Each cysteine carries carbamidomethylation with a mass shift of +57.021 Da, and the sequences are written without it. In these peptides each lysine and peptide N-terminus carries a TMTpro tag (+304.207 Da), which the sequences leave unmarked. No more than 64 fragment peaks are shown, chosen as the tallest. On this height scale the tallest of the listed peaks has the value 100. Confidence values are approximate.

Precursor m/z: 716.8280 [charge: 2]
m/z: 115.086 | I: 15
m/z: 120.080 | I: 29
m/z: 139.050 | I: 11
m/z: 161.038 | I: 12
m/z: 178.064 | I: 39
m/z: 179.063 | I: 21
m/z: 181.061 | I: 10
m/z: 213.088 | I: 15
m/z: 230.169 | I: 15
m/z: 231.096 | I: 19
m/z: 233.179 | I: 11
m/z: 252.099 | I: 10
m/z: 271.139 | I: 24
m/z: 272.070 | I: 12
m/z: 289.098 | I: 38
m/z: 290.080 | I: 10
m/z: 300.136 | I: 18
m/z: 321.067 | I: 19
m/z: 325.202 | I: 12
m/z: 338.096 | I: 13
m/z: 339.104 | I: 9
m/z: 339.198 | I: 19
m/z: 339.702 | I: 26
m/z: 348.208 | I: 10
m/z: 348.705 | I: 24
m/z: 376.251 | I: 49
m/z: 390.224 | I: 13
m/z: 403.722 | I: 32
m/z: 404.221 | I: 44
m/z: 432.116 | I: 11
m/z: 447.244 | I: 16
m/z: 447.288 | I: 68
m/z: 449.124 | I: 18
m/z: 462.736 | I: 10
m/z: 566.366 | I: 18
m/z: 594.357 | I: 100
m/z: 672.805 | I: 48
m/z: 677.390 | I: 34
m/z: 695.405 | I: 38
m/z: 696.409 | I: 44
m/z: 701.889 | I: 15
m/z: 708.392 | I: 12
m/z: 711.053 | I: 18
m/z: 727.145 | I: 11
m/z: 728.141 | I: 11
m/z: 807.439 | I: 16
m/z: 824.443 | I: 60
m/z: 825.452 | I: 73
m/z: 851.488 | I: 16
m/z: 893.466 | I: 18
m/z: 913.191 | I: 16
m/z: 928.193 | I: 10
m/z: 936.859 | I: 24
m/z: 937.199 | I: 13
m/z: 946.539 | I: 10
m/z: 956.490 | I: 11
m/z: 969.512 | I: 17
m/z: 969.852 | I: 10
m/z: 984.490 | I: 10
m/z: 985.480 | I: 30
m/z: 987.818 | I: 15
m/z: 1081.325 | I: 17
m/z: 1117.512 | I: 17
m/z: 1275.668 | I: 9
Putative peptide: AAFTECCQAA, probability 0.99
Precursor mass error: -2.3 ppm
Share of listed intensity explained: 30%
Bond coverage: 5 of 9
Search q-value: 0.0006
From protein: Albumin (ALB, P02768)
Position in protein: 187-196
Organism: Homo sapiens
Neutral mass: 1431.641 Da
Peptide ends: one end was not made by the enzyme
Fragment assignments: 120.080 [immonium F] | 271.139 [y3-H2O] | 376.251 [b1] | 447.288 [b2] | 449.124 [int. CCQ] | 566.366 [a3] | 594.357 [b3] | 677.390 [b4-H2O] | 695.405 [b4] | 824.443 [b5]

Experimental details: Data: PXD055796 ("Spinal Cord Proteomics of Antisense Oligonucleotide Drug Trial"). The sample is from Homo sapiens. The sample: run type: fraction series; material: spinal cord tissue; extract: high-pH reversed-phase peptide fraction; fraction: 55. Proteolytic enzyme: trypsin. The instrument in this experiment was Orbitrap Astral; ions were fragmented by HCD.